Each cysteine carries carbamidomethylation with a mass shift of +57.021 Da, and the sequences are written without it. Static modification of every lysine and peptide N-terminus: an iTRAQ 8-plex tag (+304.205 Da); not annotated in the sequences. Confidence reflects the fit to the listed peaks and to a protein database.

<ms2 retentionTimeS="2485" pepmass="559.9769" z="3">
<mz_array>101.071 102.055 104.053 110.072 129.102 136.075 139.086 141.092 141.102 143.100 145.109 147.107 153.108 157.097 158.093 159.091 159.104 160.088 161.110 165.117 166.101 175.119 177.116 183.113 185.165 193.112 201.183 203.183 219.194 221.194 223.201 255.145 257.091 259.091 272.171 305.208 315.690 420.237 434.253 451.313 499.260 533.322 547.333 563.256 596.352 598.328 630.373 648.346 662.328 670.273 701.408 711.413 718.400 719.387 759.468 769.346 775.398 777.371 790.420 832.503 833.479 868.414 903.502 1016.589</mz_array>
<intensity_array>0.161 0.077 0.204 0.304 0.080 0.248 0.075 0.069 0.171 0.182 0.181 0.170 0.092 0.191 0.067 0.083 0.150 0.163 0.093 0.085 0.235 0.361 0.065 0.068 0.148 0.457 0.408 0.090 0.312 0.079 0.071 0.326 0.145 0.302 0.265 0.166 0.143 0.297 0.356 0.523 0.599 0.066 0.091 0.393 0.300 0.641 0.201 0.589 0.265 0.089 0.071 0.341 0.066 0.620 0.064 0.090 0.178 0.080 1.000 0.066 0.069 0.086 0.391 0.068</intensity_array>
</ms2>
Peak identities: 175.12 (y1), 272.17 (y2), 563.26 (y5), 662.33 (y6), 775.40 (y7), 420.24 (b1), 533.32 (b2), 648.35 (b3), 719.39 (b4), 790.42 (b5), 903.50 (b6), 1016.59 (b7), 158.09 (y1-NH3), 255.15 (y2-NH3), 499.26 (y5-CH4SO), 598.33 (y6-CH4SO), 711.41 (y7-CH4SO), 104.05 (M immonium), 305.21 (tag ion)
Top hit: DLDAAILVGSM[Oxidation]PR - very strong
Chemical formula: C65[13C]7H124N19[15N]O23S; Cleavages seen: 10 of 12; From protein: Malate dehydrogenase (MDH, B2LRS9); Observed mass: 1676.909 Da

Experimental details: Protease for the digest: trypsin. Source instrument: Q Exactive.